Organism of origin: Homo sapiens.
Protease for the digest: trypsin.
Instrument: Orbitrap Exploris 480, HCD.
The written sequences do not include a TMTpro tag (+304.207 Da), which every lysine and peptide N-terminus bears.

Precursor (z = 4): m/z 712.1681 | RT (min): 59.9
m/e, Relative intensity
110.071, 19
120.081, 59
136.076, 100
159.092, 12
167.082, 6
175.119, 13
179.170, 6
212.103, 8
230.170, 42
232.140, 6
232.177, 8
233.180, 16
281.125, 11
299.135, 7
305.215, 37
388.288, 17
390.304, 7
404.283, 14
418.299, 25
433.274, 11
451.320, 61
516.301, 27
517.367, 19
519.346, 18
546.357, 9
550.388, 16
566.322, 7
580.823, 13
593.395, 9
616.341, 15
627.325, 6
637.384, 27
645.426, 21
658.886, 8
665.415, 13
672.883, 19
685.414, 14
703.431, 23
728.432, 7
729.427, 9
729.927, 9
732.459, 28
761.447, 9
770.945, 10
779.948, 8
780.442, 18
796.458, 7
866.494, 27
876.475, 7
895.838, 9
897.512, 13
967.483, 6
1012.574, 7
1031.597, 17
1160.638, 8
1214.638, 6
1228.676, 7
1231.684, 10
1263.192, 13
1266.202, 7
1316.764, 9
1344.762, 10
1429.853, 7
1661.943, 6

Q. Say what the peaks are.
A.
451.320 → y1
637.384 → y3
404.283 → b1
517.367 → b2
1031.597 → b6
516.301 → b6²⁺
1160.638 → b7
580.823 → b7²⁺
1231.684 → b8
616.341 → b8²⁺
1344.762 → b9
672.883 → b9²⁺
729.427 → b10²⁺
779.948 → b11²⁺
770.945 → b11-H2O²⁺
1316.764 → a9
159.092 → Imm-W
305.215 → whole tag
729.927 → b10²⁺+i

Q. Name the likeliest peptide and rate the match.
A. VIRGWDEALLTMSKGEK (prob. 99%)